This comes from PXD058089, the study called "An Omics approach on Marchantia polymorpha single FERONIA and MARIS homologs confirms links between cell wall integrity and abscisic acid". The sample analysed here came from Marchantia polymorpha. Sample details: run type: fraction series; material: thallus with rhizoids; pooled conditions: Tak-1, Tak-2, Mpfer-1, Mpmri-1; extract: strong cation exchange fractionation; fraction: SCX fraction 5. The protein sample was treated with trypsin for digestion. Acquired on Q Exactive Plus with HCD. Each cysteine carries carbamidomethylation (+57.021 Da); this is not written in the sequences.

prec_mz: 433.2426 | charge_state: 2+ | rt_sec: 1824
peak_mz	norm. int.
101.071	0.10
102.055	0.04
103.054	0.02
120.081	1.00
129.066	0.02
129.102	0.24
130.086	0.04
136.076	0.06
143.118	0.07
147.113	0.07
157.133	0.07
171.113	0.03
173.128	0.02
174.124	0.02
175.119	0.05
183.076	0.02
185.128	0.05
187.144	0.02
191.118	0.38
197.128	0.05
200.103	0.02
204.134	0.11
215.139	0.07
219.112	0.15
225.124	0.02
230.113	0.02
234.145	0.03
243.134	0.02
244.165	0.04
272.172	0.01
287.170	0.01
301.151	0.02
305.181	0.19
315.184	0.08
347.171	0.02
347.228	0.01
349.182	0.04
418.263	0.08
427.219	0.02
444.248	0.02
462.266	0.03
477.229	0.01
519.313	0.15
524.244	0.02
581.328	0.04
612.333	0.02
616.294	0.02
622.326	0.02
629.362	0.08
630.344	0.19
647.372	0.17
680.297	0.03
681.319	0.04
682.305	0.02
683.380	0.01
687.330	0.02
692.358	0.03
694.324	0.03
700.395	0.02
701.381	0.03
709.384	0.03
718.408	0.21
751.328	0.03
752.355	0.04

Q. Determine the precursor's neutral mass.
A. 864.471 Da, found by subtracting 1.00728 from the m/z and multiplying the difference by 2.

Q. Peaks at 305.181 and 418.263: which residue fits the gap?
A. A difference of 113.082 is observed; it matches leucine or isoleucine (L/I), residue mass 113.084.

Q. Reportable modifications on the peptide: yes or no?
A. None to report.

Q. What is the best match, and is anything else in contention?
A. FAQTLTGK - 99%

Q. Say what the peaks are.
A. 147.113 [y1] | 204.134 [y2] | 305.181 [y3] | 418.263 [y4] | 519.313 [y5] | 647.372 [y6] | 718.408 [y7] | 219.112 [b2] | 347.171 [b3] | 129.102 [y1-H2O] | 130.086 [y1-NH3] | 287.170 [y3-H2O] | 629.362 [y6-H2O] | 630.344 [y6-NH3] | 315.184 [y6-H2O 2+] | 700.395 [y7-H2O] | 701.381 [y7-NH3] | 191.118 [a2] | 187.144 [int. TL-CO] | 197.128 [int. TL-H2O] | 200.103 [int. AQ] | 215.139 [int. TL] | 230.113 [int. QT] | 301.151 [int. AQT] | 444.248 [int. QTLT] | 101.071 [imm. Q] | 120.081 [imm. F]